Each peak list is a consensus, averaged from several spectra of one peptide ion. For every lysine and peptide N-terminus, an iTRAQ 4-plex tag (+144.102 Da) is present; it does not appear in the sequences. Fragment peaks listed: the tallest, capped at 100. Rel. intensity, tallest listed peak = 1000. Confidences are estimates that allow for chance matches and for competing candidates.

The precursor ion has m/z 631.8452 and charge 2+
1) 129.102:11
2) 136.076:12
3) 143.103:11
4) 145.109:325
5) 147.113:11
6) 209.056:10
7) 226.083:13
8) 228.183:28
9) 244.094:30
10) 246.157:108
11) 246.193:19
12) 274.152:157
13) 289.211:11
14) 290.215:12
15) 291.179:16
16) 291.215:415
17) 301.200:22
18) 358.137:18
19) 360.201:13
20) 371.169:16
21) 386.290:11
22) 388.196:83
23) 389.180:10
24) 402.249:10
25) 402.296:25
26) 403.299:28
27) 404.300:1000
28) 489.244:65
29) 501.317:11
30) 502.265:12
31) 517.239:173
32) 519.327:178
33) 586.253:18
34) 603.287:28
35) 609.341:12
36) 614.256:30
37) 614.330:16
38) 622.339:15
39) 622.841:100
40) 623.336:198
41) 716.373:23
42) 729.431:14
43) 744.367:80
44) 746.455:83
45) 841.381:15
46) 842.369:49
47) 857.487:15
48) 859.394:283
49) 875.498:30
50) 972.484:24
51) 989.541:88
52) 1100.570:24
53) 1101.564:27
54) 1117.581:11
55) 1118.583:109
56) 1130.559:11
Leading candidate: ENENIDLK (prob. 99%)
Elemental formula: C48[13C]6H91N13[15N]2O19
Theoretical neutral mass: 1261.6758 Da
Bonds covered: 6 of 7
Stretches of unproven order: N4-I5
Peak identities:
tag ion: 145.109
NE-18 internal: 226.083
NE internal: 244.094
a1: 246.157
b1: 274.152
y1: 291.215
NEN internal: 358.137
a2: 360.201
b2-17: 371.169
y2-18: 386.290
b2: 388.196
y2: 404.300
a3: 489.244
y3-18: 501.317
b3: 517.239
y3: 519.327
b4-17: 614.256
prec-18^2+: 622.841
prec-17^2+: 623.336
a5: 716.373
y5-17: 729.431
b5: 744.367
y5: 746.455
b6-18: 841.381
b6-17: 842.369
y6-18: 857.487
b6: 859.394
y6: 875.498
b7: 972.484
y7: 989.541

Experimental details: The sample was obtained from Plasmodium falciparum. How were the ions fragmented? By HCD.